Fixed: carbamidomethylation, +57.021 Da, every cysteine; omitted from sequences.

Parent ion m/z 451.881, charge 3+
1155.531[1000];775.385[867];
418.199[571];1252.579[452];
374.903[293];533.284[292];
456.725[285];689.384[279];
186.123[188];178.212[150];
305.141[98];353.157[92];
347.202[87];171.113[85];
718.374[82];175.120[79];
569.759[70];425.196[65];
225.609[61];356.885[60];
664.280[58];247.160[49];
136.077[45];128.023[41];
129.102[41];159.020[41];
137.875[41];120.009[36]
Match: TPGGEHGGQWTAR
Confidence: 99%
Modifications: none; Molecular formula: C57H84N20O19; Calculated mass: 1352.6222 Da; Explained intensity: 70%; Protein's organism: Trichoplusia ni; Neutral mass: 1352.621 Da; Order not fixed by the main ion series: G3-E5, G8-Q9, T11-A12
Ions assigned: {"171.113": "a2", "175.120": "y1", "347.202": "y3", "418.199": "y12(3+)", "456.725": "y8(2+)", "533.284": "y4", "569.759": "y11-NH3(2+)", "718.374": "y6", "775.385": "y7", "1155.531": "y11", "1252.579": "y12"}

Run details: The study covers Spodoptera frugiperda and Trichoplusia ni. The sample: strain: High Five; material: cells; extract: tryptic peptides, high pH reversed-phase prefractionated; method: MaxQuant Andromeda peak list, HCD FTMS. Protease used: trypsin. Peaks come from MaxQuant's processed lists, in which most multiply charged fragments are given as 1+.